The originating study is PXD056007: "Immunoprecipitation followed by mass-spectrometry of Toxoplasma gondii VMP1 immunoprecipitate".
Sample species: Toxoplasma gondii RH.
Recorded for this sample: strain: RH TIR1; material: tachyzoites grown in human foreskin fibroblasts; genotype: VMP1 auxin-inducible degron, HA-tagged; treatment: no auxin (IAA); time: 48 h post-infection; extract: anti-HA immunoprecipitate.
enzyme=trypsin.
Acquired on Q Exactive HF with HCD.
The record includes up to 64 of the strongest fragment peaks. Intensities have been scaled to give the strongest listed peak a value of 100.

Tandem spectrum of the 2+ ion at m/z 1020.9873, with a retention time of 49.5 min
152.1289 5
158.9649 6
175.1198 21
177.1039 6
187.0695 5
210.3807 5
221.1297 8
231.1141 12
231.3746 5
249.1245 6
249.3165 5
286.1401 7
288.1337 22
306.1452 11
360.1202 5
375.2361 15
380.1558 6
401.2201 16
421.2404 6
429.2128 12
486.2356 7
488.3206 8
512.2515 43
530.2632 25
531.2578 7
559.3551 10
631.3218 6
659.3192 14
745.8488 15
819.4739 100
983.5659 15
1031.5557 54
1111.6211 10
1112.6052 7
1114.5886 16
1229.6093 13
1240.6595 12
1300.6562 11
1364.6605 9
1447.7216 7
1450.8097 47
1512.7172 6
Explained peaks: y1+ at 175.1198 | int(FT-CO) at 221.1297 | int(FT-H2O) at 231.1141 | int(FT) at 249.1245 | int(GFT-H2O) at 288.1337 | int(GFT) at 306.1452 | y3+ at 375.2361 | a4+ at 401.2201 | b4+ at 429.2128 | y4+ at 488.3206 | b5-H2O+ at 512.2515 | b5+ at 530.2632 | y5+ at 559.3551 | b6-H2O+ at 659.3192 | y7+ at 819.4739 | y9+ at 1031.5557 | y10-CH4SO+ at 1114.5886 | y12-CH4SO+ at 1300.6562 | y12+ at 1364.6605 | y13-CH4SO+ at 1447.7216
Putative IDs:
1. (pyro)-QLGFTFADM(ox)PDPYALTVR	99%
Calculated mass: 2039.9663 Da; Precursor error: -3.0 ppm; Explained intensity: 67%; Cleavages seen: 9 of 17; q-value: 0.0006